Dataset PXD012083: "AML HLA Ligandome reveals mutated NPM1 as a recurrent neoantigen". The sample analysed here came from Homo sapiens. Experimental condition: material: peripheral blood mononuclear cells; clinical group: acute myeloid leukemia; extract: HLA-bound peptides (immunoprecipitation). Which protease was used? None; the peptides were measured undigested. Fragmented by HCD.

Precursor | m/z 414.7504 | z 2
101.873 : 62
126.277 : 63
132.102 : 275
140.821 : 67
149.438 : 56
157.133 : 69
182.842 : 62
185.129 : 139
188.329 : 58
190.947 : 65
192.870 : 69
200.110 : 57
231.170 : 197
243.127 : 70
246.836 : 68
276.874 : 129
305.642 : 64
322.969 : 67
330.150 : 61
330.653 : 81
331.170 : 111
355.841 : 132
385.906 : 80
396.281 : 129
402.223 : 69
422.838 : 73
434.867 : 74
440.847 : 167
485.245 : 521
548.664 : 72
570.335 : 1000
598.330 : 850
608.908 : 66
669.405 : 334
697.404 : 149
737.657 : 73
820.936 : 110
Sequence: SRSPGLVL (fairly confident)
Mods: none
Chemical formula: C36H65N11O11
Theoretical neutral mass: 827.4865 Da
Precursor mass error: -0.3 ppm
Matched intensity: 61%
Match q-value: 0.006
Residues the ladder does not order: S1-S3, P4-G5
Assigned peaks:
- 132.10: y(1)
- 231.17: y(2)
- 243.13: b(5)++
- 331.17: b(3)
- 485.25: b(5)
- 570.34: a(6)
- 598.33: b(6)
- 669.41: a(7)
- 697.40: b(7)